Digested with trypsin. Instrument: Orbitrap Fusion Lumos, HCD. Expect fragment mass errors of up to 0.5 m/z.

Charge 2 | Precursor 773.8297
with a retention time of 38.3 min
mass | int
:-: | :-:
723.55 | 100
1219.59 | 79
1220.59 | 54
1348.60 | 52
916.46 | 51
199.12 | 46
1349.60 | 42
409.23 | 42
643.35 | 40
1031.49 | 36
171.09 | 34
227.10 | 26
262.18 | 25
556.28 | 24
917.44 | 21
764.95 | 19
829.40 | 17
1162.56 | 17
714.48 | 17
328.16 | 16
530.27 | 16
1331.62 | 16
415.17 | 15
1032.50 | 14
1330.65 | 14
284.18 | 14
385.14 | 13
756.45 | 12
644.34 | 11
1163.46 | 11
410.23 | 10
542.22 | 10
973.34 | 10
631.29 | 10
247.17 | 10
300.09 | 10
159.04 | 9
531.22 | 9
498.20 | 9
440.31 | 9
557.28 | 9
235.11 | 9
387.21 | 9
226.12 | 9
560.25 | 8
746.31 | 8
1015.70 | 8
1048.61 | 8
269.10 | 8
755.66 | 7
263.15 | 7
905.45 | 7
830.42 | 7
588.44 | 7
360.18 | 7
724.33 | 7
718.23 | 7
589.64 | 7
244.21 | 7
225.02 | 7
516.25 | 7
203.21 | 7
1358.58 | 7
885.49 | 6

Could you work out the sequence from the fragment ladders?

The precursor's neutral mass is 1545.645 Da, given m/z 773.8297 and charge 2+.

y series, reading in from the C-terminus, initial value water plus a proton (19.018):
y2 262.18: +243.16 = a gap that fits D + K/Q, or E + N, or G + W, or R + S (order open)
y3 409.23: +147.05 = F
y4 556.28: +147.05 = F
y5 643.35: +87.07 = S
y6 829.40: +186.05 = W
y7 916.46: +87.06 = S
y8 1031.49: +115.03 = D
y9 1162.56: +131.07 = M
y10 1219.59: +57.03 = G
y11 1348.60: +129.01 = E
The whole peptide (MH+) lies 198.05 above the last y ion, matching a gap that fits P + T, or V + V (order open)

b series from the N-terminal end, starting value H+ (1.007):
b2 199.12: +198.11 = a gap that fits P + T, or V + V (order open)
b3 328.16: +129.04 = E
b4 385.14: +56.98 = G
b5 516.25: +131.11 = M
b6 631.29: +115.04 = D
b7 718.23: +86.94 = S

So far the sequence reads (198.11 Da)EGMDSWSFF(243.16 Da), with masses in place of the unread parts.

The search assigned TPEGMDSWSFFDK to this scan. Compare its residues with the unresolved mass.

TP weighs 198.100, for the gap of 198.11.
DK weighs 243.122, for the gap of 243.16.
Whole peptide: calculated 1545.645 Da, measured 1545.645.

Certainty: near certain
Explained peaks:
- y2, 262.18
- y3, 409.23
- y4, 556.28
- y5, 643.35
- y6, 829.40
- y6(2+), 415.17
- y7, 916.46
- y8, 1031.49
- y9, 1162.56
- y10, 1219.59
- y11, 1348.60
- y12(2+), 723.55
- b2, 199.12
- b3, 328.16
- b4, 385.14
- b5, 516.25
- b6, 631.29
- b7, 718.23
- y2-18, 244.21
- y11-18, 1330.65
- y11-17, 1331.62
- y12-18(2+), 714.48
- b5-18, 498.20
- b9-18, 973.34
- a2, 171.09
- a3, 300.09
- precursor-18(2+), 764.95
- imm W, 159.04
- y3 isotope, 410.23
- y4 isotope, 557.28
- y5 isotope, 644.34
- y6 isotope, 830.42
- y7 isotope, 917.44
- y8 isotope, 1032.50
- y9 isotope, 1163.46
- y10 isotope, 1220.59
- y11 isotope, 1349.60